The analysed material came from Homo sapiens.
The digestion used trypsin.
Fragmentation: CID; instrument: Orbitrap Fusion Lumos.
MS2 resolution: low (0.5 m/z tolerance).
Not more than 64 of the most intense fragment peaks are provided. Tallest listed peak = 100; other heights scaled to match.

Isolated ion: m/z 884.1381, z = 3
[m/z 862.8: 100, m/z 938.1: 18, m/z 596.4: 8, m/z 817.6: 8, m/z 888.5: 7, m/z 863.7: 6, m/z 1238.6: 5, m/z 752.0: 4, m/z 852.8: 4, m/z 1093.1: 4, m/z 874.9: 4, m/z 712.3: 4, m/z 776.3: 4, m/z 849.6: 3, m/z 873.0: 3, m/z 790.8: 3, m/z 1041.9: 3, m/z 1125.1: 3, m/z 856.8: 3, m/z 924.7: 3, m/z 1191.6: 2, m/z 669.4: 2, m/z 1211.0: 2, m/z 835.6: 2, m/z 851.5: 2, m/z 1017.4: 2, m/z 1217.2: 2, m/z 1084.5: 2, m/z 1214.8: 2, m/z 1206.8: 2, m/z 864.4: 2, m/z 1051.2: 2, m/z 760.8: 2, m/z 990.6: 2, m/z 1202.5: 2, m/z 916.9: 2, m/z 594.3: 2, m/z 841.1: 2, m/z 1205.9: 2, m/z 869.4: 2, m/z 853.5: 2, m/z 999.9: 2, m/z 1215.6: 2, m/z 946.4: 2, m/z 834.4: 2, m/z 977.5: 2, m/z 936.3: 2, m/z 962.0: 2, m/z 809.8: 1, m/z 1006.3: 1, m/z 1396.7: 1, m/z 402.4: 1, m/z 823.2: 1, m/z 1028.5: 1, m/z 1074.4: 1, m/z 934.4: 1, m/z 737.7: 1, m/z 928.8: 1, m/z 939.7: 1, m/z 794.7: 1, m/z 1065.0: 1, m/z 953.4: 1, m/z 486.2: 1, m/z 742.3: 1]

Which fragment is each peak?
776.3 is y6, 1017.4 is y9 +AAV, 1125.1 is y18++, 1191.6 is b7, 596.4 is b7++, 752.0 is b10++ +PTL, 817.6 is b11++ +M, 888.5 is b13++ +AA, 938.1 is b14++ +V, 1051.2 is b16++ +PE, 1238.6 is b19++ +IM(ox)D

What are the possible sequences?
(tmt)-GDTSMLK(tmt)PTLMAAVPEIM(ox)DR
ID confidence: near certain

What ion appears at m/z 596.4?
The peak at m/z 596.4 is the ion b7++, which here means the first 7 residues (GDTSMLK), charge 2+.